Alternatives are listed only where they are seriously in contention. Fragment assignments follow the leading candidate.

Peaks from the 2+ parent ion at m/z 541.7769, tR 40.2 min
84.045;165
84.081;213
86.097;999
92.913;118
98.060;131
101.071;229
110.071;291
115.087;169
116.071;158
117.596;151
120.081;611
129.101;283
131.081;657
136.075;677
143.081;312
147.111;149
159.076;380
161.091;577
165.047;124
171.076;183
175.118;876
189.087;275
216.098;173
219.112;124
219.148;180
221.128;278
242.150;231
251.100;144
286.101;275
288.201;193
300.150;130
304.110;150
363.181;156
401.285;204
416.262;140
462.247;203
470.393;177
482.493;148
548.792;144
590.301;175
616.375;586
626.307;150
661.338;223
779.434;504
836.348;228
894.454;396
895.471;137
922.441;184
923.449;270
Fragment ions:
- y1, 175.118
- y2, 288.201
- y3, 416.262
- y5, 616.375
- y6, 779.434
- y7, 894.454
- b2, 189.087
- b3, 304.110
- b2-H2O, 171.076
- b3-H2O, 286.101
- a2, 161.091
- int(LQ), 242.150
- int(YS), 251.100
- Q-NH3 immonium, 84.045
- L/I immonium, 86.097
- Q immonium, 101.071
- Y immonium, 136.075
Sequence: TSDYSLQLR
Conf.: almost certain, 99%
Modifications: none | Calculated monoisotopic mass: 1081.5404 Da | Precursor error: -1.1 ppm | Intensity explained: 48% | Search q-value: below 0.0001 | Source protein: Small ribosomal subunit protein uS4 (rpsD, A0A0K2G9P3) | Protein positions: 50-58 | Measured neutral mass: 1081.539 Da | Stretches of unproven order: T1-S2, S5-L6
Probable co-eluting peptide: SAGGFAQVMGR (2+, m/z 540.76): b2 159.076, b3 216.098, y3 363.181, y4 462.247, y5 590.301, y6 661.338

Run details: Source organism: Nitrospira moscoviensis. Sample conditions: run type: fraction series; strain: M-1; genome: NZ_CP011801.1; material: cells; medium: NOB mineral salts medium with nitrite; setting: membrane bioreactor, steady state; extract: soluble protein fraction, high pH reversed-phase fractionated; fraction: high pH fraction 8. Digestion protease: trypsin. Acquisition was done on Q Exactive.